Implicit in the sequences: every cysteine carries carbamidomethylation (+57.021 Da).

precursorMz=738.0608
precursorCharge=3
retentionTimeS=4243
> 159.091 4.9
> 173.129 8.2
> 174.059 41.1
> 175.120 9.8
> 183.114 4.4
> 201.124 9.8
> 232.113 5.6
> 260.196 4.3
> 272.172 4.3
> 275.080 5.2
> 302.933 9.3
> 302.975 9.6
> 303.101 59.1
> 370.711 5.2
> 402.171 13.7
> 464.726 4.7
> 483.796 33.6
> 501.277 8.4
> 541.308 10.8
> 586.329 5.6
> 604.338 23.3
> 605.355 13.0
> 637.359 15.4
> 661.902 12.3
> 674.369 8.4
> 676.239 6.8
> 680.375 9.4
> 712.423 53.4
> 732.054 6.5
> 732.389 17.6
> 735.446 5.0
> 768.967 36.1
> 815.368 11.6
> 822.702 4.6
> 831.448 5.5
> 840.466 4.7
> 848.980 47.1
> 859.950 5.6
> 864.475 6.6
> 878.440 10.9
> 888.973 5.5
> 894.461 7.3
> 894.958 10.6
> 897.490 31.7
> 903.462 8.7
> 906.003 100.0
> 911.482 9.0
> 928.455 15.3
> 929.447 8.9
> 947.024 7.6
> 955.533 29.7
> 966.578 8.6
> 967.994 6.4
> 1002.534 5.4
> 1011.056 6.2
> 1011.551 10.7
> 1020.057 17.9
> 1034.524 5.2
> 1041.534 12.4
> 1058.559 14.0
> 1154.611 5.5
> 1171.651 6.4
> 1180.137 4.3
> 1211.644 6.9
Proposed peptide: [+42.0106]-MEVNCLTLKDLISPRQPR
Assignment confidence: secure, 99%
Other candidates: n/a
Modified residues: acetylation on the N-terminus
Elemental formula: C94H162N28O29S2
Calculated monoisotopic mass: 2211.1504 Da
Error: +4.6 ppm
Share of listed intensity explained: 73%
Source protein: Transcription factor E2F7 (E2F7, Q96AV8)
Position in protein: 1-18
Observed mass: 2211.161 Da
Peak annotations: 173.129 -> int IS-28, 174.059 -> b1, 175.120 -> y1, 183.114 -> int IS-18, 201.124 -> int IS, 272.172 -> y2, 275.080 -> int NC, 303.101 -> b2, 370.711 -> y6(2+), 402.171 -> b3, 483.796 -> y8(2+), 541.308 -> y9(2+), 604.338 -> y15(3+), 605.355 -> y10(2+), 637.359 -> y16(3+), 661.902 -> y11(2+), 676.239 -> b5, 680.375 -> y17(3+), 712.423 -> y12(2+), 732.054 -> prec-18(3+), 732.389 -> prec-17(3+), 768.967 -> y13(2+), 840.466 -> y14-17(2+), 848.980 -> y14(2+), 897.490 -> y15-17(2+), 906.003 -> y15(2+), 947.024 -> y16-17(2+), 955.533 -> y16(2+), 966.578 -> y8, 1011.056 -> y17-18(2+), 1011.551 -> y17-17(2+), 1020.057 -> y17(2+)

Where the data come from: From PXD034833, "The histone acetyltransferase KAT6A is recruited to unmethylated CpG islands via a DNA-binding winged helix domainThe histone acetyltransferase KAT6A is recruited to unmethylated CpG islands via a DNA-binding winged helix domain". Derived from Homo sapiens. Recorded for this sample: strain: HEK293; material: cells; extract: FLAG immunoprecipitation. The digesting enzyme was trypsin. Acquired on Q Exactive HF with HCD.